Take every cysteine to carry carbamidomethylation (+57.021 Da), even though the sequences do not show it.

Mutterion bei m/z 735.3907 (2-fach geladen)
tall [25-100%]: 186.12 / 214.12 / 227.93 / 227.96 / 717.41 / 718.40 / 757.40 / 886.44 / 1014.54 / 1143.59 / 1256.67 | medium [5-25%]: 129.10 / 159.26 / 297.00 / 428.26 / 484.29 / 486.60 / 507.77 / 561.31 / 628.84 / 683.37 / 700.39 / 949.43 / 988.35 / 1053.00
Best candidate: NVLEKETNNPGVR [0.99]
PTMs: none | Formula: C61H104N20O22 | Error: +2.3 ppm | Bond coverage: 5 of 12 | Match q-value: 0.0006 | Observed mass: 1468.767 Da | Residues the ladder does not order: N1-V2, T7-R13
Peak assignments: {"757.40": "y7", "886.44": "y8", "1014.54": "y9", "507.77": "y9^2", "1143.59": "y10", "1256.67": "y11", "628.84": "y11^2", "214.12": "b2", "186.12": "a2"}

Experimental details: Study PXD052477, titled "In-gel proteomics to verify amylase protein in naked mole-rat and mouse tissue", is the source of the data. The study covers Mus musculus and Heterocephalus glaber. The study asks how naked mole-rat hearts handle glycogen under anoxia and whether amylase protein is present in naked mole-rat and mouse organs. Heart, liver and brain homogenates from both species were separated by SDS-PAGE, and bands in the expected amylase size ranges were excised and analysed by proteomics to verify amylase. Experimental condition: extract: in-gel tryptic digest. Protease used: trypsin. Instrument: Orbitrap Exploris 480; fragmentation: HCD.